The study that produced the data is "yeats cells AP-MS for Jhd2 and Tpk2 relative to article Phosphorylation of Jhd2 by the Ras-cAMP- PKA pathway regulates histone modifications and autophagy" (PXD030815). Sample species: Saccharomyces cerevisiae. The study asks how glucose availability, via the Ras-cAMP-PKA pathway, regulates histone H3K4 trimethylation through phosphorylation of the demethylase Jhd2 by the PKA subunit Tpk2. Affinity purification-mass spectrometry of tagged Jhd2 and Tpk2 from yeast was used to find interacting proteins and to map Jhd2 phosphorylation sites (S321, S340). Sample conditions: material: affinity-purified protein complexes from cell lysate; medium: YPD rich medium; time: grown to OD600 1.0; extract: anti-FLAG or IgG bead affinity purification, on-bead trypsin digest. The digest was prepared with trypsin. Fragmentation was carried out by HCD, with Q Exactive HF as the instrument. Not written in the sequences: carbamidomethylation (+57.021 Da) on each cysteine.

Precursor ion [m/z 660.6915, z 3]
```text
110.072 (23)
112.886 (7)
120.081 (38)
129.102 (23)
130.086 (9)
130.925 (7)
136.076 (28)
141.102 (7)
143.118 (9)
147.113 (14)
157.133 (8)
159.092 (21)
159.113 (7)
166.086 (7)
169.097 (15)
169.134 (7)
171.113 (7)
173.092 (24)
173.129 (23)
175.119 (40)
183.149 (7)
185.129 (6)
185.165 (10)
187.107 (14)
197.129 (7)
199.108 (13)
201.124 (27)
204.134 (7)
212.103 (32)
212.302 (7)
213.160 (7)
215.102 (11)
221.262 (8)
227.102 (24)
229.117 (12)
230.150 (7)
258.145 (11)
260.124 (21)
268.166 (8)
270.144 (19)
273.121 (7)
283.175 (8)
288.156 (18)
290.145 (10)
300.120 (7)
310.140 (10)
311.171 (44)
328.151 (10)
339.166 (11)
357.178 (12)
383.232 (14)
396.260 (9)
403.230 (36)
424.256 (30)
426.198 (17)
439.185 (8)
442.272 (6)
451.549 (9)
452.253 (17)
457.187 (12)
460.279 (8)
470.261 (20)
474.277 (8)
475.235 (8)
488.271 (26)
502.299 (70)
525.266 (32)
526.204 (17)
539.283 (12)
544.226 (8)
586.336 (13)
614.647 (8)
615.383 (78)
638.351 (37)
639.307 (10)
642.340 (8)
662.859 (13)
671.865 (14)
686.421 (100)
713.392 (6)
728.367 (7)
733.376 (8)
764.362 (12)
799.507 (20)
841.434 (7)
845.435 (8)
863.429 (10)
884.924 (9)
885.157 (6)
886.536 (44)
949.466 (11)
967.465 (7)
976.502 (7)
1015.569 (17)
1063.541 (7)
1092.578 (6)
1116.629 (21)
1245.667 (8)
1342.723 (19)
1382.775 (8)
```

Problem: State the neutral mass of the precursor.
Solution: 1979.053 Da; that is (m/z − 1.00728) times 3.

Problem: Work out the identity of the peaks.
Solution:
686.42	y6
615.38	y5
502.30	y4
311.17	PNV internal
886.54	y8
175.12	y1
638.35	b6
403.23	y3
525.27	b5
424.26	PNVL internal
1116.63	y10
799.51	y7
1342.72	y12
426.20	b4
187.11	a2
671.87	y12^2
662.86	y12-H2O^2
215.10	b2
290.15	y2
310.14	PET-H2O internal
328.15	PET internal
1245.67	y11
544.23	PETES internal
273.12	y2-NH3

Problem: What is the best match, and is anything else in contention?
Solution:
1) VDPNVLPETESLALVIDR	almost certain, 99%

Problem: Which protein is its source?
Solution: Phosphoglycerate mutase 1 (GPM1, P00950), residues 141 to 158.

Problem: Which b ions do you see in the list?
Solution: b2, b4, b5 and b6.

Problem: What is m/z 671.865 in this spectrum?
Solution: It is y12^2 at m/z 671.865: the last 12 residues (PETESLALVIDR), charge 2+.

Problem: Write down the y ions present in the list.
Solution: y1, y2, y3, y4, y5, y6, y7, y8, y10, y11 and y12.